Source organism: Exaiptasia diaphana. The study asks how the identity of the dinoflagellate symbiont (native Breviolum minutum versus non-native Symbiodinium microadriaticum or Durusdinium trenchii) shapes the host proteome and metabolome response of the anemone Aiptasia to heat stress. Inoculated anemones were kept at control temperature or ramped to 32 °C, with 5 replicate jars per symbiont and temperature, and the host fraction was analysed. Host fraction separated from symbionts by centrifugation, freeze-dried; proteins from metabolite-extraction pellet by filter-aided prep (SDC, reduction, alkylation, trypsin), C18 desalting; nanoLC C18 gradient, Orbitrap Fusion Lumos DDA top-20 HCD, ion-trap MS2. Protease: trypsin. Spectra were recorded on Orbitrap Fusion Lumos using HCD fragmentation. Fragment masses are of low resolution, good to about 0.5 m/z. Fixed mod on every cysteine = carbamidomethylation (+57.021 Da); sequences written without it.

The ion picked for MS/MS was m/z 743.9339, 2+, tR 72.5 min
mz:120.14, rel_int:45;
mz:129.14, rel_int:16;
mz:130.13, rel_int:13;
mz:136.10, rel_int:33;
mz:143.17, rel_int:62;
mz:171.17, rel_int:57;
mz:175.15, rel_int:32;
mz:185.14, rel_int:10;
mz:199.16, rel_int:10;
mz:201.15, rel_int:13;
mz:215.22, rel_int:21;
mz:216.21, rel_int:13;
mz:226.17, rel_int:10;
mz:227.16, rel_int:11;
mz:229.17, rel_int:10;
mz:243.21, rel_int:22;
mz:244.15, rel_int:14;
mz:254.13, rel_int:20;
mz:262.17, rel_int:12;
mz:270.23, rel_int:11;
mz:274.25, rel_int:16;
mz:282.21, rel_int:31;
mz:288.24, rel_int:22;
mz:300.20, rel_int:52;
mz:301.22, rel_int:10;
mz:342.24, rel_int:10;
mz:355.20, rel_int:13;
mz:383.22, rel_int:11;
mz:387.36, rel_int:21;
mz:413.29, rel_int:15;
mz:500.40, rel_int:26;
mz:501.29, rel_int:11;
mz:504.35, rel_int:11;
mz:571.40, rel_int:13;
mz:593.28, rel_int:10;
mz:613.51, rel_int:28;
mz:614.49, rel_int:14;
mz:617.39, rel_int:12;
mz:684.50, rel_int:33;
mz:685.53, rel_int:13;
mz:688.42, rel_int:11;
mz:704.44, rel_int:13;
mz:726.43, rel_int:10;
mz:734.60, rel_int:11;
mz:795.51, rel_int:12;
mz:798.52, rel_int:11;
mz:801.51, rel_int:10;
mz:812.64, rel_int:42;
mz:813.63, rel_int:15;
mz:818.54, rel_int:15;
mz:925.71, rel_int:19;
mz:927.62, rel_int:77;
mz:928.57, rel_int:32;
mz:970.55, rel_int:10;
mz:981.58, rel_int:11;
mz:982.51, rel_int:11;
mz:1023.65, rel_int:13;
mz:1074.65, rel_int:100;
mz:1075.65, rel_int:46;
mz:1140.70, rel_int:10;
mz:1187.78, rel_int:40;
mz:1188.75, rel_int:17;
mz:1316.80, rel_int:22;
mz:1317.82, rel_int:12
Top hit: AVELFDQALLLVR (0.99)
Modified residues: none
Chemical formula: C69H115N17O19
Calculated mass: 1485.8555 Da
Precursor mass error: -1.5 ppm
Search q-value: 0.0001
Taxon: Exaiptasia diaphana
Observed mass: 1485.853 Da
Fragment ions:
- 1074.65: y9
- 927.62: y8
- 143.17: a2
- 171.17: b2
- 300.20: b3
- 1075.65: y9 13C
- 120.14: imm. F
- 812.64: y7
- 1187.78: y10
- 684.50: y6
- 175.15: y1
- 928.57: y8 13C
- 282.21: b3-H2O
- 613.51: y5
- 500.40: y4
- 1316.80: y11
- 387.36: y3
- 1188.75: y10 13C
- 274.25: y2
- 413.29: b4
- 813.63: y7 13C
- 614.49: y5 13C
- 685.53: y6 13C
- 1317.82: y11 13C
- 501.29: y4 13C
- 970.55: b9-NH3